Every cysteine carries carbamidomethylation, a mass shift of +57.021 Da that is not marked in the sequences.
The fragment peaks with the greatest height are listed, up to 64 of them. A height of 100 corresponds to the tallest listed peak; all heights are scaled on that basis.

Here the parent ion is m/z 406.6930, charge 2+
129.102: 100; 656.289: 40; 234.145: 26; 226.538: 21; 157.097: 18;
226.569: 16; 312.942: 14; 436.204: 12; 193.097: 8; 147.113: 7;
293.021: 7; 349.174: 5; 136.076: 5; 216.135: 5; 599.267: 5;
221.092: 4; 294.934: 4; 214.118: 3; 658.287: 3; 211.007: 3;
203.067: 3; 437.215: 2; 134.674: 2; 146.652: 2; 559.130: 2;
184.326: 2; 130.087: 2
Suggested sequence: GVGYSDSK (prob. 99%)
Calculated monoisotopic mass: 811.3712 Da
Error: +0.3 ppm
Backbone bonds with an ion: 6 of 7
Source protein: Ig-like domain-containing protein (SAMN02745226_01889, A0A1M7TDV6)
Residues: 235-242
Observed mass: 811.371 Da
Fragment annotation:
129.102 a2+
130.087 y1-NH3+
136.076 imm(Y)
147.113 y1+
157.097 b2+
193.097 int. GY-CO
203.067 int. SD
214.118 b3+
216.135 y2-H2O+
221.092 int. GY
234.145 y2+
349.174 y3+
436.204 y4+
599.267 y5+
656.289 y6+

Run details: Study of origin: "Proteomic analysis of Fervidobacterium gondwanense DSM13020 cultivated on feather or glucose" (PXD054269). Organism: Fervidobacterium gondwanense DSM 13020. The sample: strain: DSM 13020; genome: CP126501. Cleavage enzyme: trypsin. Data acquired on Orbitrap Exploris 480.